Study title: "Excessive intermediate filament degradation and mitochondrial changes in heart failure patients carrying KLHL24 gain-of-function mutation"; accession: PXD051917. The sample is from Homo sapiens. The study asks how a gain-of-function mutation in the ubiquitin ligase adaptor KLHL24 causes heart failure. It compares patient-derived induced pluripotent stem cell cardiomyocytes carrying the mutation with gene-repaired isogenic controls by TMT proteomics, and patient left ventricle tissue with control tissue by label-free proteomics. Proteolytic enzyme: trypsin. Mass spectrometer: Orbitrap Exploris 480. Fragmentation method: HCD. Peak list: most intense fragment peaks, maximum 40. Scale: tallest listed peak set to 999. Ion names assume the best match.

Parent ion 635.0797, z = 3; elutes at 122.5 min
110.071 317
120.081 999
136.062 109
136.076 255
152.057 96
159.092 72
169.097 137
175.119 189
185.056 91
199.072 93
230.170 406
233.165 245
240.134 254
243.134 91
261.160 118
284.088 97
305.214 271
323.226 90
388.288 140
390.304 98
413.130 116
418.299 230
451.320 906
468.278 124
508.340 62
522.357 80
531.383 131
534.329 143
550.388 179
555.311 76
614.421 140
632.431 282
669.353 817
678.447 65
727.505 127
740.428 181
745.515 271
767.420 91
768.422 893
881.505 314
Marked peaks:
240.134: internal PAA
305.214: tag ion
390.304: a1
418.299: b1
451.320: y1
531.383: b2
550.388: y2
614.421: b3-H2O
632.431: b3
678.447: y3
727.505: b4-H2O
745.515: b4
Putative peptide: [TMTpro]-IITIPAALQQVK[TMTpro]
How sure: secure
Mods: a TMTpro tag on the N-terminus and a TMTpro tag on K12
Error: +0.5 ppm
Share of listed intensity explained: 31%
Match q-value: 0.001
Measured neutral mass: 1902.217 Da
Stretches of unproven order: P5-Q9